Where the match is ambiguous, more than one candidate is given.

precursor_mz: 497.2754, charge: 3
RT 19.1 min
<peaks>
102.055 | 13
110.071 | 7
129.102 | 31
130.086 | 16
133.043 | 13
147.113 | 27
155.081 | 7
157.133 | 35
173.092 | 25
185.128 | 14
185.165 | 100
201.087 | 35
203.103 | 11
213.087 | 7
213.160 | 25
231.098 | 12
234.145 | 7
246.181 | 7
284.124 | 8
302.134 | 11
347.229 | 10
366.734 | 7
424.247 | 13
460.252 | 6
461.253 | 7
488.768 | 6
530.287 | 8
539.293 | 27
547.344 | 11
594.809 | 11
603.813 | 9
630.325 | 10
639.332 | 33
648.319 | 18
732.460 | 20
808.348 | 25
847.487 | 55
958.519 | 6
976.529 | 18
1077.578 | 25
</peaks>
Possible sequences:
  VIAETEN(deam)GKTVTVK | 99%
Formula: C64H112N16O24 | Calculated monoisotopic mass: 1488.8035 Da | Intensity explained: 88% | Protein: Myosin-6 (MYH6, P13533) | Taxon: Homo sapiens
Marked peaks: 102.055 [Imm-E]; 129.102 [y(1)-H2O]; 130.086 [y(1)-NH3]; 147.113 [y(1)]; 157.133 [internal IA-CO]; 173.092 [internal AE-CO]; 185.128 [internal IA]; 185.165 [a(2)]; 201.087 [internal AE]; 203.103 [internal ET-CO]; 213.087 [internal ET-H2O]; 213.160 [b(2)]; 231.098 [internal ET]; 246.181 [y(2)]; 284.124 [internal AET-H2O]; 302.134 [internal AET]; 347.229 [y(3)]; 366.734 [y(7)^2]; 424.247 [y(8)^2]; 488.768 [y(9)^2]; 530.287 [y(10)-H2O^2]; 539.293 [y(10)^2]; 547.344 [y(5)]; 594.809 [y(11)-H2O^2]; 603.813 [y(11)^2]; 630.325 [y(12)-H2O^2]; 639.332 [y(12)^2]; 732.460 [y(7)]; 847.487 [y(8)]; 958.519 [y(9)-H2O]; 976.529 [y(9)]; 1077.578 [y(10)]

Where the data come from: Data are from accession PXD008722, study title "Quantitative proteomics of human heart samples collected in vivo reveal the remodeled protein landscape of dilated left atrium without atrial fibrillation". Species: Homo sapiens. Sample conditions: material: right atrium biopsy; clinical group: mitral valve regurgitation; fraction: 11. Cleaved with trypsin. Recorded with HCD fragmentation (instrument: Q Exactive).